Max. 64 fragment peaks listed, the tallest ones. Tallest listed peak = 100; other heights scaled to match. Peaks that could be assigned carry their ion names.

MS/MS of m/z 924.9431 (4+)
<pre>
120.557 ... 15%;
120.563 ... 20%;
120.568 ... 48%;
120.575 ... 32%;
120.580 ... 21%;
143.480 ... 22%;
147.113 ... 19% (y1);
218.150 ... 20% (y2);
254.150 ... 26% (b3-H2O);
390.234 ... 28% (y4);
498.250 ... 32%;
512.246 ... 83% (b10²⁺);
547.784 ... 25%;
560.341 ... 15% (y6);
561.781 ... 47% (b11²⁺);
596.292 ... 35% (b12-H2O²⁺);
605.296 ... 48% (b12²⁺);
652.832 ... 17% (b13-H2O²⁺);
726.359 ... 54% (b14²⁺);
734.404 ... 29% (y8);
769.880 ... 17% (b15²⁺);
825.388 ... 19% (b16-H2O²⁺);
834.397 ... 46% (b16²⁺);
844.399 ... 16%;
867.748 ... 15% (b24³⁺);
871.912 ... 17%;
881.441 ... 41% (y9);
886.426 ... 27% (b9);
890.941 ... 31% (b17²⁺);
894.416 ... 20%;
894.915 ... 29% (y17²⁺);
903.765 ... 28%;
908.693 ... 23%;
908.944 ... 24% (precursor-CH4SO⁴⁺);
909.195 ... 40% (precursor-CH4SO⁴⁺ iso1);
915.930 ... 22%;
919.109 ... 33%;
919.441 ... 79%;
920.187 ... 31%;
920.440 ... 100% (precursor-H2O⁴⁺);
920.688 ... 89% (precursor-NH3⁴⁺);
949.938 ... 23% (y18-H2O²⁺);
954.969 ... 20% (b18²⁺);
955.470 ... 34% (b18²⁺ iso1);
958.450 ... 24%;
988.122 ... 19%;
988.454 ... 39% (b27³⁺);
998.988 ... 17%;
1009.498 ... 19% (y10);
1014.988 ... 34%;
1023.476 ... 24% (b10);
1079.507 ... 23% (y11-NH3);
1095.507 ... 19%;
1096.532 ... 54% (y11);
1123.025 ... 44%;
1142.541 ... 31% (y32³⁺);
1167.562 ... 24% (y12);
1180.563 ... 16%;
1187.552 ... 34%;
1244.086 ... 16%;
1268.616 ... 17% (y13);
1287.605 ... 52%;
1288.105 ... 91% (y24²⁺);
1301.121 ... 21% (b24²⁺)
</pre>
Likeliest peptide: GTIANDKGEHVSIESEIQSC(+57.02)K(+58.01)STASQM(+15.99)SSGITAAK
Assignment confidence: likely, 70%

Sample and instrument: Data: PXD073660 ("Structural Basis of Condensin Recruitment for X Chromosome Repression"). The biological material was derived from Caenorhabditis elegans. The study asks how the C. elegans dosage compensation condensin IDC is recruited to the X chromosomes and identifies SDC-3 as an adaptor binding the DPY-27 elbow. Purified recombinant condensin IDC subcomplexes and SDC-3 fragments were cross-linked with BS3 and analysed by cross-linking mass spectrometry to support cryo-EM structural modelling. Sample conditions: treatment: BS3 cross-linking; dose: 0.5 mM BS3; extract: in-gel trypsin digest of cross-linked bands. The sample was digested using trypsin. The experiment used Orbitrap Ascend as its mass spectrometer.